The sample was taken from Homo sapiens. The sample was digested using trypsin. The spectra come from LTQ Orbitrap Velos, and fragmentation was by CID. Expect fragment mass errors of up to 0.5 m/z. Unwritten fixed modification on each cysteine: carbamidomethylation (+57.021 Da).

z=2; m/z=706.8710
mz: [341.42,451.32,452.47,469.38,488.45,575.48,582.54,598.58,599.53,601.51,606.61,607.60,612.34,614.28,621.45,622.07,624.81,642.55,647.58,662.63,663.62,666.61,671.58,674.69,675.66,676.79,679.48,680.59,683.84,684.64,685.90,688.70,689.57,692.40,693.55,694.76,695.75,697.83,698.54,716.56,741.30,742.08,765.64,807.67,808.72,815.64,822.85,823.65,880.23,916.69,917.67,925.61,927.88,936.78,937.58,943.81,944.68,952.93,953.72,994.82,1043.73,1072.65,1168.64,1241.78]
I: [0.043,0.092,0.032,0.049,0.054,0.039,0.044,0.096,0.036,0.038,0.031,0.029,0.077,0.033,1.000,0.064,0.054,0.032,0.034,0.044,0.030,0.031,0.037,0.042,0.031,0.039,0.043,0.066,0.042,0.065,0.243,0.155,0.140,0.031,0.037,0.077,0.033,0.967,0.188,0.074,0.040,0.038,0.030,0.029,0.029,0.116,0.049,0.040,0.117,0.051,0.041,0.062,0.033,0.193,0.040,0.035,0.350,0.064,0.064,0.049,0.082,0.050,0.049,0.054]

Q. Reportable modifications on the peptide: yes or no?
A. Yes, the peptide has a heavy SILAC label on K13.

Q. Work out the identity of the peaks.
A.
- y11^2+, 621.45
- precursor-H2O^2+, 697.83
- y8, 944.68
- y7, 815.64
- b6, 598.58
- b5-H2O, 451.32
- y9, 1043.73
- y6, 716.56
- b9, 925.61
- y4, 488.45
- y11, 1241.78
- b10, 1072.65
- b5, 469.38
- b7-H2O, 679.48
- y3, 341.42
- y5, 601.51
- b6 M+1, 599.53

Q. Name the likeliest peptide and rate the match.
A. GNPTVEVDLFTSK[Label:13C(6)], 99%

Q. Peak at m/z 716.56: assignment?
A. mz=716.56; ion=y6; description=the last 6 residues (DLFTSK), charge 1+